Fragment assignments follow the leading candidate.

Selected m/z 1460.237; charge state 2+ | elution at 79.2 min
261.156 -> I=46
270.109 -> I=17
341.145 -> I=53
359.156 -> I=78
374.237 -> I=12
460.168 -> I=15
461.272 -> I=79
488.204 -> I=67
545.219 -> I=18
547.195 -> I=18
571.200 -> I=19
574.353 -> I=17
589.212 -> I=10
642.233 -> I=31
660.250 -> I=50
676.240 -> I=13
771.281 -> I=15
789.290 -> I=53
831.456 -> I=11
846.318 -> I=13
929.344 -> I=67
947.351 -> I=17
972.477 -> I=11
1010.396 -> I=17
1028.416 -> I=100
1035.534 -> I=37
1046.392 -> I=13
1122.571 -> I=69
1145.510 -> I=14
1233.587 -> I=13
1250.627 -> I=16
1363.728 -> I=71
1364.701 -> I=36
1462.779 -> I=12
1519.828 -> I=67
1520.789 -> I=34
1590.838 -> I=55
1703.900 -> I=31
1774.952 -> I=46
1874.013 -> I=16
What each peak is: y2+ at 261.156 | b3-H2O+ at 270.109 | b4-H2O+ at 341.145 | b4+ at 359.156 | y3+ at 374.237 | y4+ at 461.272 | b5+ at 488.204 | b6+ at 545.219 | y5+ at 574.353 | b7-H2O+ at 642.233 | b7+ at 660.250 | b8-H2O+ at 771.281 | b8+ at 789.290 | y7+ at 831.456 | b9+ at 846.318 | b10-H2O+ at 929.344 | b10+ at 947.351 | b11-H2O+ at 1028.416 | y9+ at 1035.534 | y10+ at 1122.571 | b12+ at 1145.510 | y11-NH3+ at 1233.587 | y11+ at 1250.627 | y12+ at 1363.728 | y13+ at 1462.779 | y14+ at 1519.828 | y15+ at 1590.838 | y16+ at 1703.900 | y17+ at 1774.952 | y18+ at 1874.013
Match: (ac)-ASSAEGDEGTVVALAGVLQSGFQELSLNK
Certainty: 99%
Mods: acetylation on the N-terminus
Chemical formula: C125H203N33O47
Matched intensity: 86%
Protein's organism: Homo sapiens

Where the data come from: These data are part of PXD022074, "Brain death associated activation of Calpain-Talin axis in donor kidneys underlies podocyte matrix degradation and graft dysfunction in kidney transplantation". organism=Homo sapiens. The sample: run type: fraction series; material: kidney cortex biopsy, pooled; fraction: gel slice 08. Enzyme: trypsin. Instrument of acquisition: Q Exactive HF.